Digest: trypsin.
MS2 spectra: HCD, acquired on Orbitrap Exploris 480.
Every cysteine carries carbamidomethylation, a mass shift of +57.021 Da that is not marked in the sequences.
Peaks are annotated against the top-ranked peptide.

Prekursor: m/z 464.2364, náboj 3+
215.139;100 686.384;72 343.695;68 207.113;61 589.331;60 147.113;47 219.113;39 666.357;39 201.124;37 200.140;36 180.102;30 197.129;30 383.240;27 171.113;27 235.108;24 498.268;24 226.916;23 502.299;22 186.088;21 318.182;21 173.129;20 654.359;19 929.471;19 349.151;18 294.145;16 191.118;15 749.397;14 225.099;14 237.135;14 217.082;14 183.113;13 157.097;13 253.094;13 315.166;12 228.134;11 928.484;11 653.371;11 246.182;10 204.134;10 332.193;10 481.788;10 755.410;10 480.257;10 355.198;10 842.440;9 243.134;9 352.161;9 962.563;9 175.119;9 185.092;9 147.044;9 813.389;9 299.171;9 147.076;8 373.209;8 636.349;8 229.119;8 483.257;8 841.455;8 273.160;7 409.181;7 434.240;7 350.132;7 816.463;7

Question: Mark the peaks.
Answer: y1 +K (147.113), y2 +V (246.182), y3 +H (383.240), y4 +N(deam) (498.268), y5(2+) +V (299.171), y6 +G (654.359), y7 +T (755.410), y8 +S (842.440), y9 +S (929.471), b2 +YA (235.108), b3 +N (349.151), y4-H2O (480.257), a2 (207.113), int. NIS (315.166), int. VN(deam)H (352.161), int. GVN(deam)H (409.181)

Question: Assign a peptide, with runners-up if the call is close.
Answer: YANISSTGVN(deam)HVK
How sure: 99%

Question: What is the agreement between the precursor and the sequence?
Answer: Taking 464.2369 as the calculated m/z, the error equals -1.1 ppm.

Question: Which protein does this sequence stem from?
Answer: 60 kDa neurofilament protein (Q01240), residues 78 to 90; it is shared, with other genes numbering 2.

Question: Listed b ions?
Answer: b2 and b3.

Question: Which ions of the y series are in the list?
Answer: y1, y2, y3, y4, y5, y6, y7, y8 and y9.